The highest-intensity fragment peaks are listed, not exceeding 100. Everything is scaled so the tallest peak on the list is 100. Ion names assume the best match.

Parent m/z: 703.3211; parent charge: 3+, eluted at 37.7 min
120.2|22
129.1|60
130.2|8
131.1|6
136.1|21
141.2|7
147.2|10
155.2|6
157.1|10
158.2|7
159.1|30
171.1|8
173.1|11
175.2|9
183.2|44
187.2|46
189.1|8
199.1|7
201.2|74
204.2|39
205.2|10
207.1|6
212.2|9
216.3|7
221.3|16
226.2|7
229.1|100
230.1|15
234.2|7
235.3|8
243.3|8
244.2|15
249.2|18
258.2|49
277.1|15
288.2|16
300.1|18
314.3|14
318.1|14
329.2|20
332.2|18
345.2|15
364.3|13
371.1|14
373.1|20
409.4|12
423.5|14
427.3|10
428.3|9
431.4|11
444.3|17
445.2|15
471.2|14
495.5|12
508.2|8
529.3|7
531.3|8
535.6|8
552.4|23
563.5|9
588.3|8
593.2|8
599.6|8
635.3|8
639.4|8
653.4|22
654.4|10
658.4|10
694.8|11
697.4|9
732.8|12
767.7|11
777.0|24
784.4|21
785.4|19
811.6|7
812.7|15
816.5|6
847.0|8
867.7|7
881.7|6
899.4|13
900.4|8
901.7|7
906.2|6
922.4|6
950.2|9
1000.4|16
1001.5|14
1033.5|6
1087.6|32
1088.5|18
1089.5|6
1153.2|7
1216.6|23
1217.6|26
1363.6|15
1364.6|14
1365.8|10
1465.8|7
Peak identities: nothing assigned
Suggested sequence: no reliable match

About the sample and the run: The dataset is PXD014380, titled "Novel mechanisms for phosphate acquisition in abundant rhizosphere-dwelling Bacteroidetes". Species: Flavobacterium sp. 316. Sample details: strain: DSM2064 (UW101); treatment: phosphate replete; dose: 1.4 mM KH2PO4; medium: Minimal A medium with glucose. Enzyme used for proteolysis: trypsin. The instrument was Orbitrap Fusion ETD. Fragment masses are of low resolution, good to about 0.5 m/z.